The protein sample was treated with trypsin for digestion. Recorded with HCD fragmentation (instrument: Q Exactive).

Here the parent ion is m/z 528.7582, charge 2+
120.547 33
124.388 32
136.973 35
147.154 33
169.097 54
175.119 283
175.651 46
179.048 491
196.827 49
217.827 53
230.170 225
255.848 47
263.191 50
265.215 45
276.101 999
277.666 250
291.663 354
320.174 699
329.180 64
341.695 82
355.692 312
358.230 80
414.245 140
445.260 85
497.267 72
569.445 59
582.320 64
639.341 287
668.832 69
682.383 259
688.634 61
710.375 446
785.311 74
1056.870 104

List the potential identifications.
[+229.1629]-QSHGAAPC[+57.0215]
Estimated confidence: 99%
Not ruled out: none close

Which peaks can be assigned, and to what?
int(AP) 169.097
y1 179.048
intact tag 230.170
y2 276.101
b4++ 320.174
b5++ 355.692
b1 358.230
b2 445.260
b3 582.320
b4 639.341
a5 682.383
b5 710.375

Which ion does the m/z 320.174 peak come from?
The m/z 320.174 peak is b4++, meaning the first 4 residues (QSHG), charge 2+.

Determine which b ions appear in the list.
b1, b2, b3, b4 and b5.